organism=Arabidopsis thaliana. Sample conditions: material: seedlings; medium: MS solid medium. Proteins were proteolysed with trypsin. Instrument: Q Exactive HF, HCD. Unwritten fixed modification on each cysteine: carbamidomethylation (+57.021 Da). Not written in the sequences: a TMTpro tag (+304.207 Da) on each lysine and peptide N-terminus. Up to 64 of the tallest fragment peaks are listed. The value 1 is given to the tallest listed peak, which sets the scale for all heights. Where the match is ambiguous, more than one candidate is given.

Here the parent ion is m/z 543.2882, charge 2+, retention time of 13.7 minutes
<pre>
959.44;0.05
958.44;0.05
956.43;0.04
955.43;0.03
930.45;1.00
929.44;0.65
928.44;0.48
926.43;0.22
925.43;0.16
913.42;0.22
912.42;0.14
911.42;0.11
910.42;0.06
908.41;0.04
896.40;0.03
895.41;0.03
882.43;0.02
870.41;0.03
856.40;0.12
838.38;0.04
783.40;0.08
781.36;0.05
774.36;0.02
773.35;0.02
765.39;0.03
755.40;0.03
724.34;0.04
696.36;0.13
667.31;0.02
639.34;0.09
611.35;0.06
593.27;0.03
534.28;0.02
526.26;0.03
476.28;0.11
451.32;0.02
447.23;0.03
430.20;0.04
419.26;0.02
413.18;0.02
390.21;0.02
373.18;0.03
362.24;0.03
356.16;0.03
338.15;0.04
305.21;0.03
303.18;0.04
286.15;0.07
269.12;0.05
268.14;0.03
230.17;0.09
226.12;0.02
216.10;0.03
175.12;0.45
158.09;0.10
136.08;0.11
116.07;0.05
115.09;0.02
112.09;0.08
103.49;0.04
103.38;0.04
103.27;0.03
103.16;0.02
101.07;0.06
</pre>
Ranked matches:
  GGGYGSQR (prob. 99%)
Modified residues: only the fixed ones; Theoretical neutral mass: 1084.5586 Da; Bonds covered: 7 of 7; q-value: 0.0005; Order not shown by the fragments: none
Identified fragments: 101.07 imm. Q, 112.09 imm. R-NH3, 136.08 imm. Y, 158.09 y1-NH3, 175.12 y1, 286.15 y2-NH3, 303.18 y2, 305.21 cleaved tag, 362.24 b1, 373.18 y3-NH3, 390.21 y3, 419.26 b2, 430.20 y4-NH3, 447.23 y4, 476.28 b3, 534.28 p-H2O²⁺, 593.27 y5-NH3, 611.35 a4, 639.34 b4, 667.31 y6, 696.36 b5, 724.34 y7, 755.40 a6, 765.39 b6-H2O, 783.40 b6